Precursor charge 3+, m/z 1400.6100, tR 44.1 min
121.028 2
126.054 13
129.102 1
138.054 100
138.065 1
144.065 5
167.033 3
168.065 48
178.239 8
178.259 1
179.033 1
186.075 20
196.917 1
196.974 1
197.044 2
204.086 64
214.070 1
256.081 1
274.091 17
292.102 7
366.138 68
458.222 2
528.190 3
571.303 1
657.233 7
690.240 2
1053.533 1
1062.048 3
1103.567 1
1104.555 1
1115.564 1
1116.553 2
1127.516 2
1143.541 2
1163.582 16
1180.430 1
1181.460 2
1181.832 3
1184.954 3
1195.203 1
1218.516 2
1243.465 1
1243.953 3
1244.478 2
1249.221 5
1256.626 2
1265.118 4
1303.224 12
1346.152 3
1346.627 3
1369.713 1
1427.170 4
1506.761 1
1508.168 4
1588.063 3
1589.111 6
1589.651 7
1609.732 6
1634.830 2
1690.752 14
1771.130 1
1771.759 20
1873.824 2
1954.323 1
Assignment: VDKDLQSLEDILHQVEN[+2075.7299]K isolated at M+1 (prob. 90%)
Formula: C170H280N30O91; Bond coverage: 7 of 17; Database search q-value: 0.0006; Organism: Homo sapiens
Peak annotations:
| m/z | ion |
|---|---|
| 458.222 | b4 |
| 571.303 | b5 |
| 1143.541 | b10 |
| 1256.626 | b11 |
| 1369.713 | b12 |
| 1506.761 | b13 |
| 1634.830 | b14 |
| 129.102 | y1-H2O |
| 138.054 | oxonium HexNAc fragment |
| 144.065 | oxonium HexNAc fragment |
| 168.065 | oxonium HexNAc-2H2O |
| 186.075 | oxonium HexNAc-H2O |
| 204.086 | oxonium HexNAc |
| 274.091 | oxonium NeuAc-H2O |
| 292.102 | oxonium NeuAc |
| 366.138 | oxonium HexHexNAc |
| 528.190 | oxonium Hex2HexNAc |
| 657.233 | oxonium HexHexNAcNeuAc |
| 1062.048 | Y0++ |
| 1163.582 | Y1++ |
| 1265.118 | Y2++ |
| 1346.152 | Y3++ |
| 1427.170 | Y4++ |

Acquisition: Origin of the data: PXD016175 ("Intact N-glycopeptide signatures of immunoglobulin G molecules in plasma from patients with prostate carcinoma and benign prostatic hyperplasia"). Species: Homo sapiens. Protein digestion was performed with trypsin. Instrument and fragmentation method: Orbitrap Fusion Lumos, HCD.